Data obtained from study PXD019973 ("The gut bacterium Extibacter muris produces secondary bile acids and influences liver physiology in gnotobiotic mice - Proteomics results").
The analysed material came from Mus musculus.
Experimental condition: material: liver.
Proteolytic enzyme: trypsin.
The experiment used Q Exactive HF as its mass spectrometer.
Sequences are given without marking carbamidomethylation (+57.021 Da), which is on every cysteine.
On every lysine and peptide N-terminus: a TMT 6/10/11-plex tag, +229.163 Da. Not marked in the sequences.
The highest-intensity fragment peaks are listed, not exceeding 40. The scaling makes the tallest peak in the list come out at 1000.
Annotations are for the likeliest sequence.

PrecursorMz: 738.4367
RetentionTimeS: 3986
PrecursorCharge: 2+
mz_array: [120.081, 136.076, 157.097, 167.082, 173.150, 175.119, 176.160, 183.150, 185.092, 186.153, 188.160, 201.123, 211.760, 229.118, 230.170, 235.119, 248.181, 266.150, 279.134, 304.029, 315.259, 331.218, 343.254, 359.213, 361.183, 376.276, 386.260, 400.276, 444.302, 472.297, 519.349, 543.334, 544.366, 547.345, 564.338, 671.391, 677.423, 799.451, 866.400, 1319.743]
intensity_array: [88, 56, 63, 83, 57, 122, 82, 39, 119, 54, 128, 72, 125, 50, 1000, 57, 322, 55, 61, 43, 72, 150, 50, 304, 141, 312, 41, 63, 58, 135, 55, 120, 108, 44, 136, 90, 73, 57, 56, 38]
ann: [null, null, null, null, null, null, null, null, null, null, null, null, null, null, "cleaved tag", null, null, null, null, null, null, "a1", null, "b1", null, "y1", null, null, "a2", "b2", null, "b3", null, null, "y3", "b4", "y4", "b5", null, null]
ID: EIAQQLGMK (confident, 99%)
PTMs: only the fixed ones
Formula: C59[13C]8H116N14[15N]2O18S
Share of listed intensity explained: 51%
Source protein: NADH dehydrogenase [ubiquinone] 1 alpha subcomplex subunit 10, mitochondrial (Ndufa10, Q99LC3)
Precursor neutral mass: 1474.859 Da
Order not shown by the fragments: G7-M8